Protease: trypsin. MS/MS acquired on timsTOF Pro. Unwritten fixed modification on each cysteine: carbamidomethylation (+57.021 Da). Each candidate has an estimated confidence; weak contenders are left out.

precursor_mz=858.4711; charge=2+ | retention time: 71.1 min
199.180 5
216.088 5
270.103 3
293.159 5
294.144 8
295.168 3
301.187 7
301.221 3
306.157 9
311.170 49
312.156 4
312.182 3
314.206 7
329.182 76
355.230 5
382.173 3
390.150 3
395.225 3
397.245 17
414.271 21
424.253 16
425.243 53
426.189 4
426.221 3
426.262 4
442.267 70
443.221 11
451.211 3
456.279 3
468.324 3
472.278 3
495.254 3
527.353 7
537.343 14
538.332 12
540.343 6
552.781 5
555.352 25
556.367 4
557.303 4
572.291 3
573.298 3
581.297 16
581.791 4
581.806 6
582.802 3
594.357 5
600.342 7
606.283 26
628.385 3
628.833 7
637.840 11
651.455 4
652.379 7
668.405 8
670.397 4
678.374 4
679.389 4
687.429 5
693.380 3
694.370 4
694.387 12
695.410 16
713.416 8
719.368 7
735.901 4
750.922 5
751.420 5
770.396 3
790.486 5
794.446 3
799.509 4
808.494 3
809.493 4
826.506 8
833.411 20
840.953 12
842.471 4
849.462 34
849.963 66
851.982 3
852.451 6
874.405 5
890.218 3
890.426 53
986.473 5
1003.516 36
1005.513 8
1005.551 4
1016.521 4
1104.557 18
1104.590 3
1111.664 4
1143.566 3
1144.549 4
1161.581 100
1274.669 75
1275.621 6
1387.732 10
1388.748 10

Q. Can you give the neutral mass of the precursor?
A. 1714.928 Da, the result of (m/z minus 1.00728) times 2.

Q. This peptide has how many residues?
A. 15 residues in total.

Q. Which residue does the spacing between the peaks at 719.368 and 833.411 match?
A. The gap is 114.043, which matches asparagine (N), residue mass 114.043.

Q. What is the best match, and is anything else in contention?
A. QSLIIGTLGNIYHMR
Assignment confidence: confident

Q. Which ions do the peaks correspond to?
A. a3 (301.187) | y2 (306.157) | b3-H2O (311.170) | b3-NH3 (312.156) | internal SLI (314.206) | b3 (329.182) | a4 (414.271) | b4-H2O (424.253) | b4-NH3 (425.243) | y3-NH3 (426.189) | b4 (442.267) | y3 (443.221) | a5 (527.353) | b5-H2O (537.343) | b5-NH3 (538.332) | y9^2 (552.781) | b5 (555.352) | y10-H2O^2 (572.291) | y10^2 (581.297) | b6-H2O (594.357) | y4 (606.283) | y11-H2O^2 (628.833) | y11^2 (637.840) | y12^2 (694.387) | b7-H2O (695.410) | b7 (713.416) | y5 (719.368) | y13^2 (750.922) | y13^2 iso1 (751.420) | y14^2 (794.446) | b8-H2O (808.494) | b8 (826.506) | y6 (833.411) | parent-H2O^2 (849.462) | parent-NH3^2 (849.963) | y7 (890.426) | y8 (1003.516) | y9 (1104.557) | y10-H2O (1143.566) | y10-NH3 (1144.549) | y10 (1161.581) | y11 (1274.669)